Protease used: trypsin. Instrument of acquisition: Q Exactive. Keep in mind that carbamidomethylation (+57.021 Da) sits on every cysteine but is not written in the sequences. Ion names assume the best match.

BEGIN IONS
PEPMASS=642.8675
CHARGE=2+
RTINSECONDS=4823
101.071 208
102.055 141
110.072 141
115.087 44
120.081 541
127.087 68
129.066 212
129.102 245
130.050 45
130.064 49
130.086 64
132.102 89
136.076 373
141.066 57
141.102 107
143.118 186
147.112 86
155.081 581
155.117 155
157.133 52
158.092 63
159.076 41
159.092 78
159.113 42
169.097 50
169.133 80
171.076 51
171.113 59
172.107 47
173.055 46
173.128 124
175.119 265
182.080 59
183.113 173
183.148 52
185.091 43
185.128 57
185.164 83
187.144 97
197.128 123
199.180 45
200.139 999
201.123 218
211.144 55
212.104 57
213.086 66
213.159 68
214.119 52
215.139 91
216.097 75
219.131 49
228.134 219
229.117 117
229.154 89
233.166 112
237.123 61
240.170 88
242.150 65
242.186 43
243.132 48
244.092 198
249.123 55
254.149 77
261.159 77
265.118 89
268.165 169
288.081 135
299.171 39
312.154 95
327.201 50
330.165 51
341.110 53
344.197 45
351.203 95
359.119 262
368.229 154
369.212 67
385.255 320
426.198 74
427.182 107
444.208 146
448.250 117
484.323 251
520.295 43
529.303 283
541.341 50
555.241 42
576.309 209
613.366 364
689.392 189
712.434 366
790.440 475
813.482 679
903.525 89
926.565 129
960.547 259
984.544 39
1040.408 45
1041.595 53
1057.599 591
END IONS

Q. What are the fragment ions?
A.
* 175.119 = y(1) +R
* 448.250 = y(4) +SVS
* 576.309 = y(5) +Q
* 689.392 = y(6) +L
* 790.440 = y(7) +T
* 903.525 = y(8) +I
* 960.547 = y(9) +G
* 1057.599 = y(10) +P
* 529.303 = y(10)++
* 228.134 = b(2) +NI
* 158.092 = y(1)-NH3
* 344.197 = y(3)-NH3
* 520.295 = y(10)-H2O++
* 200.139 = a(2)
* 268.165 = IPG internal
* 369.212 = PGIT internal
* 101.071 = immonium Q

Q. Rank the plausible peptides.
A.
#1 NIPGITLQSVSR (prob. 99%)
Likely co-fragmented peptide: AGDDLTVEVPLR, charge 2, m/z 642.84; its peaks: b(2) 129.066, b(3) 244.092, b(4) 359.119, y(3) 385.255, y(4) 484.323, y(5) 613.366, y(6) 712.434, y(7) 813.482, y(8) 926.565, y(9) 1041.595